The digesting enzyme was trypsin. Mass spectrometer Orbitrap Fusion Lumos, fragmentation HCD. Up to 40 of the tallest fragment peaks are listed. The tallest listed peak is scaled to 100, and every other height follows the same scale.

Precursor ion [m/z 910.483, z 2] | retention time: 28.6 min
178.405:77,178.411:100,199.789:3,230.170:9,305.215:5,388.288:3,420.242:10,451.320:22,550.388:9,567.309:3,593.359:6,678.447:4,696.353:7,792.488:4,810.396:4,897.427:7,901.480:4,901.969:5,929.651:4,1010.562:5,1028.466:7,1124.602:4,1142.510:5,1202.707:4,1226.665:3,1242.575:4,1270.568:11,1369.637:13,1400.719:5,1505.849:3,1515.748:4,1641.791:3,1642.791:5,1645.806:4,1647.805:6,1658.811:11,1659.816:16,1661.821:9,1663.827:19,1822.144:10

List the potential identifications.
[+304.2071]-DFENSMNQVK[+304.2071] [0.99]

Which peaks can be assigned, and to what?
451.320 is y1, 550.388 is y2, 678.447 is y3, 792.488 is y4, 1010.562 is y6, 1124.602 is y7, 1400.719 is y9, 420.242 is b1, 567.309 is b2, 696.353 is b3, 810.396 is b4, 897.427 is b5, 1028.466 is b6, 1142.510 is b7, 1270.568 is b8, 1369.637 is b9, 1242.575 is a8, 901.480 is precursor-H2O 2+, 901.969 is precursor-NH3 2+, 305.215 is intact tag

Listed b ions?
b1, b2, b3, b4, b5, b6, b7, b8 and b9.

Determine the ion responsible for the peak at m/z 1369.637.
Ion b9 is the peak at m/z 1369.637: the first 9 residues (DFENSMNQV), charge 1+.